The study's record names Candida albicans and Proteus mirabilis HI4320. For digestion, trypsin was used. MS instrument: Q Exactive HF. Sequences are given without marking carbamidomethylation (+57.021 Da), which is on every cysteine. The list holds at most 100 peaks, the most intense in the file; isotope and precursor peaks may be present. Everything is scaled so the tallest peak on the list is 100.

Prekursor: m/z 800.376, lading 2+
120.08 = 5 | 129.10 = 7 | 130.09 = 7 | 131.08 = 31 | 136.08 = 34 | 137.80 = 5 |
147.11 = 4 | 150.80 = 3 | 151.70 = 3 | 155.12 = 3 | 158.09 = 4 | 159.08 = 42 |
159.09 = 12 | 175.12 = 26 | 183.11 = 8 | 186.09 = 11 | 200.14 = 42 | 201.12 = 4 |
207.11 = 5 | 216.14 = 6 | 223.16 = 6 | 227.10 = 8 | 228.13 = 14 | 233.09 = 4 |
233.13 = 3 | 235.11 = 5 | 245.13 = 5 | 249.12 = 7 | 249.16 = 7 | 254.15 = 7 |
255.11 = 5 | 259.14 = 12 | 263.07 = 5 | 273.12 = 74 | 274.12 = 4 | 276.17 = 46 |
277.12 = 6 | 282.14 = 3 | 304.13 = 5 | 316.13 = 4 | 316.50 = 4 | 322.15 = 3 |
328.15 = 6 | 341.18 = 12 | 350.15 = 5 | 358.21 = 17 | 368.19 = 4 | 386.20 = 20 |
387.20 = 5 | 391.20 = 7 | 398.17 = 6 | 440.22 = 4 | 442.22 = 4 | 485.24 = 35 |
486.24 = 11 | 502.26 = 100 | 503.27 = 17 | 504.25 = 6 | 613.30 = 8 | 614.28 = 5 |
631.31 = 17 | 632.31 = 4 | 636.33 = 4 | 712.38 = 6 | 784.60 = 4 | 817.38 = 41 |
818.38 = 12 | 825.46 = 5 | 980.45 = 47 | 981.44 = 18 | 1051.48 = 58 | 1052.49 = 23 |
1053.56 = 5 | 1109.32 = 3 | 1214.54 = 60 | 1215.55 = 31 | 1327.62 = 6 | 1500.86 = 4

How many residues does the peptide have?
Residue count: 13.

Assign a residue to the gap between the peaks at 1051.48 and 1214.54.
A residue mass of 163.06, that of tyrosine (Y), matches the observed gap of 163.06.

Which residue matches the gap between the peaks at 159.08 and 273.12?
The step is 114.04; asparagine (N) has residue mass 114.04 and matches it.

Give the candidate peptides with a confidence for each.
SANIYAYWEPETR
Match confidence: 0.99
Also possible: none close

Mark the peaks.
- 131.08: a(2)
- 136.08: imm Y
- 158.09: y(1)-NH3
- 159.08: b(2)
- 159.09: imm W
- 175.12: y(1)
- 186.09: AN internal
- 200.14: NI-CO internal
- 207.11: YA-CO internal
- 227.10: EP internal
- 228.13: NI internal
- 235.11: YA internal
- 245.13: a(3)
- 255.11: b(3)-H2O
- 259.14: y(2)-NH3
- 273.12: b(3)
- 274.12: b(3) 13C
- 276.17: y(2)
- 316.13: WE internal
- 328.15: PET internal
- 350.15: YW internal
- 358.21: a(4)
- 368.19: b(4)-H2O
- 386.20: b(4)
- 387.20: b(4) 13C
- 398.17: YAY internal
- 485.24: y(4)-NH3
- 486.24: y(4)-NH3 13C
- 502.26: y(4)
- 503.27: y(4) 13C
- 614.28: y(5)-NH3
- 631.31: y(5)
- 632.31: y(5) 13C
- 817.38: y(6)
- 818.38: y(6) 13C
- 980.45: y(7)
- 981.44: y(7) 13C
- 1051.48: y(8)
- 1052.49: y(8) 13C
- 1214.54: y(9)
- 1215.55: y(9) 13C

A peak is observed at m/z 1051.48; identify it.
Peak m/z 1051.48 -> y(8): the last 8 residues (AYWEPETR), charge 1+.

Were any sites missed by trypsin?
No.

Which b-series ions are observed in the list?
b2, b3 and b4.

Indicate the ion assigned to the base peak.
m/z 502.26 is labelled y(4), which refers to the last 4 residues (PETR), charge 1+.